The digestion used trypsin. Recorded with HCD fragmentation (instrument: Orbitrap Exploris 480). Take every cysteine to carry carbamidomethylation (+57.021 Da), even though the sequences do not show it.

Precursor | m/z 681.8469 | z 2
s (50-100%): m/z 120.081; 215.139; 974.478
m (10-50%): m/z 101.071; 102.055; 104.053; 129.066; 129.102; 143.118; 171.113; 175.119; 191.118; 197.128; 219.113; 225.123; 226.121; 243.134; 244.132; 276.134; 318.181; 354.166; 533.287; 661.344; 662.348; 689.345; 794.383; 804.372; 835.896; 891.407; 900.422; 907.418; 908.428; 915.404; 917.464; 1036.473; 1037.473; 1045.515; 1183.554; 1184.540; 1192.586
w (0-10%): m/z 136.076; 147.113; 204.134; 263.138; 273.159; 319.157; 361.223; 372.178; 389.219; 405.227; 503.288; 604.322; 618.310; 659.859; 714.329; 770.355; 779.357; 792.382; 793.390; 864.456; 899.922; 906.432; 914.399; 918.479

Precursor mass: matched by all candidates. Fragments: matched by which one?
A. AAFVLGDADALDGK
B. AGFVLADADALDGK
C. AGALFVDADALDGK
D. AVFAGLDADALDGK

Answer: D

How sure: high, 99%
Identified fragments: 147.113 = y1, 204.134 = y2, 319.157 = y3, 618.310 = y6, 689.345 = y7, 804.372 = y8, 917.464 = y9, 974.478 = y10, 1045.515 = y11, 1192.586 = y12, 171.113 = b2, 318.181 = b3, 389.219 = b4, 129.102 = y1-H2O, 143.118 = a2, 361.223 = a4, 276.134 = int. FAG, 120.081 = imm F
Likely co-fragmented peptide: EIELEDKFENMGAQMVR, 3+, precursor 680.32. Ions: 175.119 = y1, 243.134 = b2, 372.178 = b3, 405.227 = y3, 533.287 = y4, 604.322 = y5, 661.344 = y6, 792.382 = y7, 906.432 = y8